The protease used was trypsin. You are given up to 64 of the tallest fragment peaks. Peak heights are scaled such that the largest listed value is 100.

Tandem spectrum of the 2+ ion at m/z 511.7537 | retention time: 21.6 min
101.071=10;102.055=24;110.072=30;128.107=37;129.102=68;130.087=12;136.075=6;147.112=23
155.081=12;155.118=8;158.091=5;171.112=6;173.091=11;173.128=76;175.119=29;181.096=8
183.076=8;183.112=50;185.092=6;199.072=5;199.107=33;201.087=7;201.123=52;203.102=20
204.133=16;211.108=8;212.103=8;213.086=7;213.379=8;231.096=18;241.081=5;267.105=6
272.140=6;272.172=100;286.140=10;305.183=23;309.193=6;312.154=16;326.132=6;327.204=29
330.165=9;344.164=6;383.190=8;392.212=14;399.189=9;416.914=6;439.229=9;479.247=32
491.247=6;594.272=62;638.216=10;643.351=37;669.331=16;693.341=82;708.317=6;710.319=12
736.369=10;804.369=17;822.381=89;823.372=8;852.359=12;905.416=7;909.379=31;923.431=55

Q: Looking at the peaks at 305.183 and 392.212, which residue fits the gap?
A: The spacing of 87.029 matches serine (S), whose residue mass is 87.032.

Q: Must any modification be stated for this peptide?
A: None.

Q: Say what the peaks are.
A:
| m/z | ion |
|---|---|
| 147.112 | y1 |
| 204.133 | y2 |
| 305.183 | y3 |
| 392.212 | y4 |
| 479.247 | y5 |
| 594.272 | y6 |
| 693.341 | y7 |
| 822.381 | y8 |
| 923.431 | y9 |
| 201.123 | b2 |
| 330.165 | b3 |
| 129.102 | y1-H2O |
| 130.087 | y1-NH3 |
| 804.369 | y8-H2O |
| 905.416 | y9-H2O |
| 183.112 | b2-H2O |
| 312.154 | b3-H2O |
| 173.128 | a2 |
| 203.102 | internal TE-CO |
| 213.086 | internal TE-H2O |
| 231.096 | internal TE |
| 102.055 | immonium E |

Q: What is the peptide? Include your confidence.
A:
1. VTEVDSSTGK (almost certain, 99%)

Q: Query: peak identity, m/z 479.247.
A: At m/z 479.247 the ion is y5, which denotes the last 5 residues (SSTGK), charge 1+.